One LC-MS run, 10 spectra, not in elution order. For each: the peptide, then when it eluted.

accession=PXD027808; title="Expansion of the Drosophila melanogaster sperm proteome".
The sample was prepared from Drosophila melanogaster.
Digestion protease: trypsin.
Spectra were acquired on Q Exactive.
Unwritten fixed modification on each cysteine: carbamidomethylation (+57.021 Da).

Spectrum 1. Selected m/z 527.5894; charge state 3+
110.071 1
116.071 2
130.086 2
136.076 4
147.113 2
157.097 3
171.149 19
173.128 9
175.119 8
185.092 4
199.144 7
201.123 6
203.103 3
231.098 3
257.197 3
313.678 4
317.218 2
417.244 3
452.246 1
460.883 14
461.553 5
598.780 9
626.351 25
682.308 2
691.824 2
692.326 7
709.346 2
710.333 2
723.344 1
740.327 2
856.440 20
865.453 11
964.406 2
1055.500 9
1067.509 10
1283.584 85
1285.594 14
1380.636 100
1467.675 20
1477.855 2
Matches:
  LSPSESDRYEIER, 99%
Annotated peaks:
110.071 1 ?
116.071 2 ?
130.086 2 ?
136.076 4 immonium Y
147.113 2 ?
157.097 3 int SP-CO
171.149 19 ?
173.128 9 a2
175.119 8 y1
185.092 4 int SP
199.144 7 ?
201.123 6 b2
203.103 3 ?
231.098 3 ?
257.197 3 ?
313.678 4 ?
317.218 2 ?
417.244 3 y3
452.246 1 ?
460.883 14 y11(3+)
461.553 5 ?
598.780 9 y9(2+)
626.351 25 ?
682.308 2 y11-NH3(2+)
691.824 2 ?
692.326 7 y5-NH3
709.346 2 y5
710.333 2 ?
723.344 1 ?
740.327 2 ?
856.440 20 ?
865.453 11 y6
964.406 2 ?
1055.500 9 ?
1067.509 10 y8
1283.584 85 y10
1285.594 14 ?
1380.636 100 y11
1467.675 20 y12
1477.855 2 ?
Eluted at 41.7 min

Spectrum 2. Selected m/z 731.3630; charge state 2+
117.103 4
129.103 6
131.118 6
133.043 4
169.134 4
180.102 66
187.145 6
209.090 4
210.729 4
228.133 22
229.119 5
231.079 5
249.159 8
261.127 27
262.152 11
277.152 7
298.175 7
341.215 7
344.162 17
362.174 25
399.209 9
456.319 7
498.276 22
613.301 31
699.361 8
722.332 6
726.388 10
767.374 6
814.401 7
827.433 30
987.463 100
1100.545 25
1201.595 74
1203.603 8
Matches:
  IM[+15.9949]TICTIDVHSR, 99%
Annotated peaks:
117.103 4 ?
129.103 6 ?
131.118 6 ?
133.043 4 immonium C(cam)
169.134 4 ?
180.102 66 ?
187.145 6 ?
209.090 4 ?
210.729 4 ?
228.133 22 ?
229.119 5 int ID
231.079 5 ?
249.159 8 ?
261.127 27 b2
262.152 11 y2
277.152 7 ?
298.175 7 b3-CH4SO
341.215 7 ?
344.162 17 b3-H2O
362.174 25 b3
399.209 9 y3
456.319 7 ?
498.276 22 y4
613.301 31 y5
699.361 8 parent-CH4SO(2+)
722.332 6 ?
726.388 10 y6
767.374 6 ?
814.401 7 ?
827.433 30 y7
987.463 100 y8
1100.545 25 y9
1201.595 74 y10
1203.603 8 ?
Eluted at 47.3 min

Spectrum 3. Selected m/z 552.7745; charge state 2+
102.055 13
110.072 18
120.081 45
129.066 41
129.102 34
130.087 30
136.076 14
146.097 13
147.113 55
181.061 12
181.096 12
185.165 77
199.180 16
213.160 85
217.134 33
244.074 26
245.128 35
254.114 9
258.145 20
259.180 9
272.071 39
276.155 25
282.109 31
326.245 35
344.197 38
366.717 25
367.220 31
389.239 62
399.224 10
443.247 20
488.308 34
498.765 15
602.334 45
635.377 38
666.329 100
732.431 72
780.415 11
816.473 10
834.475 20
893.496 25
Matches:
  [-17.0265]-QCTPFVLEK, 99%
Annotated peaks:
102.055 13 immonium E
110.072 18 ?
120.081 45 immonium F
129.066 41 ?
129.102 34 y1-H2O
130.087 30 y1-NH3
136.076 14 ?
146.097 13 ?
147.113 55 y1
181.061 12 ?
181.096 12 ?
185.165 77 ?
199.180 16 ?
213.160 85 ?
217.134 33 ?
244.074 26 a2
245.128 35 ?
254.114 9 ?
258.145 20 y2-H2O
259.180 9 ?
272.071 39 b2
276.155 25 y2
282.109 31 ?
326.245 35 ?
344.197 38 int PFV
366.717 25 y6(2+)
367.220 31 ?
389.239 62 y3
399.224 10 ?
443.247 20 ?
488.308 34 y4
498.765 15 ?
602.334 45 ?
635.377 38 y5
666.329 100 ?
732.431 72 y6
780.415 11 ?
816.473 10 ?
834.475 20 ?
893.496 25 ?
Eluted at 71.3 min

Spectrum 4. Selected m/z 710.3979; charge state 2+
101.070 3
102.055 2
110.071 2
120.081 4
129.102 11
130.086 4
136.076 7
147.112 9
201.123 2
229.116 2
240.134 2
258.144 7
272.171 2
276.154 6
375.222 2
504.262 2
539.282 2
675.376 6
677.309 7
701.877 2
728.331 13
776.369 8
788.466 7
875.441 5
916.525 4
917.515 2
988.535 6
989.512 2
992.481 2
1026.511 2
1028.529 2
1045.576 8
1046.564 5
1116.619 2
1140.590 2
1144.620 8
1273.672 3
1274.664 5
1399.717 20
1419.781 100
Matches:
  RIEYLLQEVEK, 99%
Annotated peaks:
101.070 3 immonium Q
102.055 2 immonium E
110.071 2 ?
120.081 4 ?
129.102 11 y1-H2O
130.086 4 y1-NH3
136.076 7 immonium Y
147.112 9 y1
201.123 2 ?
229.116 2 ?
240.134 2 ?
258.144 7 y2-H2O
272.171 2 ?
276.154 6 y2
375.222 2 y3
504.262 2 y4
539.282 2 ?
675.376 6 b5
677.309 7 ?
701.877 2 parent-NH3(2+)
728.331 13 ?
776.369 8 ?
788.466 7 b6
875.441 5 ?
916.525 4 b7
917.515 2 ?
988.535 6 ?
989.512 2 ?
992.481 2 ?
1026.511 2 ?
1028.529 2 b8-NH3
1045.576 8 b8
1046.564 5 ?
1116.619 2 ?
1140.590 2 ?
1144.620 8 b9
1273.672 3 b10
1274.664 5 b10+i
1399.717 20 ?
1419.781 100 parent
Eluted at 65.6 min

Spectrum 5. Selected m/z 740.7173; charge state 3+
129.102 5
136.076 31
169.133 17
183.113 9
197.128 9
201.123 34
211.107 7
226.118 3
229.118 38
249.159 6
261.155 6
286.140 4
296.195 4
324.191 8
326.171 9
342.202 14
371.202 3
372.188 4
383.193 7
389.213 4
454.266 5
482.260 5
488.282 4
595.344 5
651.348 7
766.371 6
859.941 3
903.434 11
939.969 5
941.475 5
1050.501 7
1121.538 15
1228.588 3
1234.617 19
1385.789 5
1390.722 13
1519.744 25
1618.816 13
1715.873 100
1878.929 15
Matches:
  EVIYPVEGVLAFHDYVQNK, 99%
Annotated peaks:
129.102 5 y1-H2O
136.076 31 immonium Y
169.133 17 int PV-CO
183.113 9 ?
197.128 9 int PV
201.123 34 a2
211.107 7 b2-H2O
226.118 3 ?
229.118 38 b2
249.159 6 ?
261.155 6 y2
286.140 4 int VEG
296.195 4 ?
324.191 8 b3-H2O
326.171 9 y5(2+)
342.202 14 b3
371.202 3 y3-H2O
372.188 4 y3-NH3
383.193 7 int PVEG
389.213 4 y3
454.266 5 ?
482.260 5 int PVEGV
488.282 4 y4
595.344 5 int PVEGVL
651.348 7 y5
766.371 6 y6
859.941 3 ?
903.434 11 y7
939.969 5 y16(2+)
941.475 5 ?
1050.501 7 y8
1121.538 15 y9
1228.588 3 ?
1234.617 19 y10
1385.789 5 ?
1390.722 13 y12
1519.744 25 y13
1618.816 13 y14
1715.873 100 y15
1878.929 15 y16
Eluted at 80.6 min

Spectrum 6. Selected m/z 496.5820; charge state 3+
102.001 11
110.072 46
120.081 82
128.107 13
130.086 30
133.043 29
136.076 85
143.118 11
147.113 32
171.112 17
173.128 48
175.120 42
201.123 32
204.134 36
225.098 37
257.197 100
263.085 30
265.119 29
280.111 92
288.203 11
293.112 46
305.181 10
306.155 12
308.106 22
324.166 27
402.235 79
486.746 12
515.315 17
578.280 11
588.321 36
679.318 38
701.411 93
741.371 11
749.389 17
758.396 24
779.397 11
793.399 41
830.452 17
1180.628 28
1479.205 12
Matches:
  CFVSHVQDLPTGK, 99%
Annotated peaks:
102.001 11 ?
110.072 46 immonium H
120.081 82 immonium F
128.107 13 ?
130.086 30 y1-NH3
133.043 29 a1
136.076 85 ?
143.118 11 ?
147.113 32 y1
171.112 17 ?
173.128 48 ?
175.120 42 ?
201.123 32 ?
204.134 36 y2
225.098 37 ?
257.197 100 ?
263.085 30 ?
265.119 29 ?
280.111 92 a2
288.203 11 ?
293.112 46 ?
305.181 10 y3
306.155 12 int VSH-H2O
308.106 22 b2
324.166 27 int VSH
402.235 79 y4
486.746 12 ?
515.315 17 y5
578.280 11 ?
588.321 36 ?
679.318 38 ?
701.411 93 ?
741.371 11 y7-NH3
749.389 17 ?
758.396 24 y7
779.397 11 ?
793.399 41 ?
830.452 17 ?
1180.628 28 y11
1479.205 12 ?
Eluted at 51.7 min

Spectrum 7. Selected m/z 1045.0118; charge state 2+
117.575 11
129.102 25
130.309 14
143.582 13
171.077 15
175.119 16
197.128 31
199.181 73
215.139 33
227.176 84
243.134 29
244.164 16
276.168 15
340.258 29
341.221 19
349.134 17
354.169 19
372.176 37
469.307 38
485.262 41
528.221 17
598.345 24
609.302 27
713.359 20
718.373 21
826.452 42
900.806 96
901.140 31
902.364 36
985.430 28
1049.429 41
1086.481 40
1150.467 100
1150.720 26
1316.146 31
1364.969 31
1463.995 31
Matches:
  IILEELDITFNDSM[+15.9949]YTR, 99%
Annotated peaks:
117.575 11 ?
129.102 25 ?
130.309 14 ?
143.582 13 ?
171.077 15 ?
175.119 16 y1
197.128 31 int IT-H2O
199.181 73 a2
215.139 33 int IT
227.176 84 b2
243.134 29 int LE
244.164 16 ?
276.168 15 y2
340.258 29 b3
341.221 19 ?
349.134 17 ?
354.169 19 ?
372.176 37 int LEE
469.307 38 b4
485.262 41 int ILEE
528.221 17 ?
598.345 24 b5
609.302 27 y5-CH4SO
713.359 20 ?
718.373 21 ?
826.452 42 b7
900.806 96 ?
901.140 31 ?
902.364 36 y7
985.430 28 y8-CH4SO
1049.429 41 y8
1086.481 40 y9-CH4SO
1150.467 100 y9
1150.720 26 ?
1316.146 31 ?
1364.969 31 ?
1463.995 31 ?
Eluted at 87.5 min

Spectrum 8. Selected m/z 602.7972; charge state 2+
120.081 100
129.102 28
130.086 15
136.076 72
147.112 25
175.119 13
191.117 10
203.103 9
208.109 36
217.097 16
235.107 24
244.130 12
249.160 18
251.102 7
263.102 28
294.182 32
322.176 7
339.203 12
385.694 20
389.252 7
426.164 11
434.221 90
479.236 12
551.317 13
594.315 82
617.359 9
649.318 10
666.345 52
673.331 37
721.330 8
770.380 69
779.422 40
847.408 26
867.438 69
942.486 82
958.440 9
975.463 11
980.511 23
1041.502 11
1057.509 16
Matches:
  FDYIDKEFK, 99%
Annotated peaks:
120.081 100 immonium F
129.102 28 y1-H2O
130.086 15 y1-NH3
136.076 72 immonium Y
147.112 25 y1
175.119 13 ?
191.117 10 ?
203.103 9 ?
208.109 36 ?
217.097 16 ?
235.107 24 a2
244.130 12 int DK
249.160 18 ?
251.102 7 ?
263.102 28 b2
294.182 32 y2
322.176 7 ?
339.203 12 ?
385.694 20 ?
389.252 7 ?
426.164 11 b3
434.221 90 ?
479.236 12 ?
551.317 13 y4
594.315 82 ?
617.359 9 ?
649.318 10 y5-NH3
666.345 52 y5
673.331 37 ?
721.330 8 ?
770.380 69 ?
779.422 40 y6
847.408 26 ?
867.438 69 ?
942.486 82 y7
958.440 9 ?
975.463 11 ?
980.511 23 ?
1041.502 11 ?
1057.509 16 y8
Likely co-fragmented peptide: QPLPPPWQDK (2+, m/z 603.32): 339.203 -> b3 | 673.331 -> y5 | 770.380 -> y6 | 867.438 -> y7 | 980.511 -> y8
Eluted at 54.9 min

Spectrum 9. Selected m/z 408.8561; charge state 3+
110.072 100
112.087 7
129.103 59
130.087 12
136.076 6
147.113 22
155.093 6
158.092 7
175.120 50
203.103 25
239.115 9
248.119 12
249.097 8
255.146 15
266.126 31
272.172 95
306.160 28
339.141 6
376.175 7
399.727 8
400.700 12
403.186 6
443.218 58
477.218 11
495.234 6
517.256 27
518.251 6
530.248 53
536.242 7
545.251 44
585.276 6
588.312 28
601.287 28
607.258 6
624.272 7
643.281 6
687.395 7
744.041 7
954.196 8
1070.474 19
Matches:
  HQQTEASHMR, 99%
Annotated peaks:
110.072 100 immonium H
112.087 7 immonium R-NH3
129.103 59 ?
130.087 12 ?
136.076 6 ?
147.113 22 ?
155.093 6 ?
158.092 7 y1-NH3
175.120 50 y1
203.103 25 ?
239.115 9 b4-H2O(2+)
248.119 12 b4(2+)
249.097 8 b2-NH3
255.146 15 ?
266.126 31 b2
272.172 95 ?
306.160 28 y2
339.141 6 ?
376.175 7 b3-H2O
399.727 8 ?
400.700 12 ?
403.186 6 ?
443.218 58 y3
477.218 11 b4-H2O
495.234 6 b4
517.256 27 ?
518.251 6 ?
530.248 53 y4
536.242 7 ?
545.251 44 ?
585.276 6 ?
588.312 28 ?
601.287 28 y5
607.258 6 ?
624.272 7 b5
643.281 6 ?
687.395 7 ?
744.041 7 ?
954.196 8 ?
1070.474 19 y9-NH3
Eluted at 24.7 min

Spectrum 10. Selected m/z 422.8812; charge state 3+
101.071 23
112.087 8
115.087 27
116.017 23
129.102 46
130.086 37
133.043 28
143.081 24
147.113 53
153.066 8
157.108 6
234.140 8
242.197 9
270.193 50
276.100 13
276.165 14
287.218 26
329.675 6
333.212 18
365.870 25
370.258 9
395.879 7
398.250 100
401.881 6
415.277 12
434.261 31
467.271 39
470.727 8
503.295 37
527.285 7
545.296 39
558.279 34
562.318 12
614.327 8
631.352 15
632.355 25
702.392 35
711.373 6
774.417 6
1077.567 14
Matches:
  RIQCM[+15.9949]QTSVK, 99%
Annotated peaks:
101.071 23 immonium Q
112.087 8 immonium R-NH3
115.087 27 ?
116.017 23 ?
129.102 46 y1-H2O
130.086 37 y1-NH3
133.043 28 immonium C(cam)
143.081 24 ?
147.113 53 y1
153.066 8 ?
157.108 6 ?
234.140 8 ?
242.197 9 a2
270.193 50 b2
276.100 13 int M[+15.9949]Q
276.165 14 ?
287.218 26 ?
329.675 6 ?
333.212 18 y3
365.870 25 ?
370.258 9 a3
395.879 7 ?
398.250 100 b3
401.881 6 ?
415.277 12 ?
434.261 31 y4
467.271 39 ?
470.727 8 ?
503.295 37 ?
527.285 7 ?
545.296 39 y5-NH3
558.279 34 b4
562.318 12 y5
614.327 8 ?
631.352 15 ?
632.355 25 ?
702.392 35 ?
711.373 6 ?
774.417 6 ?
1077.567 14 ?
Eluted at 26.5 min